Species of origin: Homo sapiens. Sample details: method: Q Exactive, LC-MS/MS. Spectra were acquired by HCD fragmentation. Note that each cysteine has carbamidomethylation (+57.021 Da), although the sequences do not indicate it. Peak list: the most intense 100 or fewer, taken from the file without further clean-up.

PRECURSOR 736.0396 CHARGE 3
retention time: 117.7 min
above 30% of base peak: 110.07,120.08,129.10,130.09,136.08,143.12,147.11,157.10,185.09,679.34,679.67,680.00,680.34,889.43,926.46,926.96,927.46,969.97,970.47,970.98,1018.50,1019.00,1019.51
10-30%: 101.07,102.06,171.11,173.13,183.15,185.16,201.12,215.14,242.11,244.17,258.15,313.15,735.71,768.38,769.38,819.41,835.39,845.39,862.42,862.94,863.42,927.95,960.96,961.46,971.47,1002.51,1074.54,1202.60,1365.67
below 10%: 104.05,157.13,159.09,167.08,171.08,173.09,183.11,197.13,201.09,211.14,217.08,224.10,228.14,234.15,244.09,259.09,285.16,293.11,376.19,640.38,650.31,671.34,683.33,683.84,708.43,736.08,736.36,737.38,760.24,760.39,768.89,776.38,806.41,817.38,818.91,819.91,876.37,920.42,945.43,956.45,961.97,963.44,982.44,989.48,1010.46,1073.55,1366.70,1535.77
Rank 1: AVPSGASTGIYEALELRDNDK, 0.99
Elemental formula: C94H152N26O35 | Protein match: Alpha-enolase (ENO1, P06733) | Residues: 34-54 | Organism: Homo sapiens | Residues the ladder does not order: A1-V2, G5-A6, G9-I10, L16-D18, N19-D20
Fragment matches: 147.11 y1; 376.19 y3; 760.39 y6; 889.43 y7; 1002.51 y8; 1073.55 y9; 1202.60 y10; 1365.67 y11; 683.33 y11²⁺; 1535.77 y13; 768.38 y13²⁺; 818.91 y14²⁺; 862.42 y15²⁺; 926.46 y17²⁺; 969.97 y18²⁺; 1018.50 y19²⁺; 679.34 y19³⁺; 171.11 b2; 671.34 b8; 129.10 y1-H2O; 130.09 y1-NH3; 960.96 y18-H2O²⁺; 143.12 a2; 224.10 int. PSG-H2O; 242.11 int. PSG; 313.15 int. PSGA; 102.06 Imm-E; 136.08 Imm-Y; 679.67 y19³⁺ 13C; 680.00 y19³⁺ 13C2; 680.34 y19³⁺ 13C3; 683.84 y11²⁺ 13C; 768.89 y13²⁺ 13C; 926.96 y17²⁺ 13C; 927.46 y17²⁺ 13C2; 961.46 y18-H2O²⁺ 13C; 970.47 y18²⁺ 13C; 970.98 y18²⁺ 13C2; 1019.00 y19²⁺ 13C; 1019.51 y19²⁺ 13C2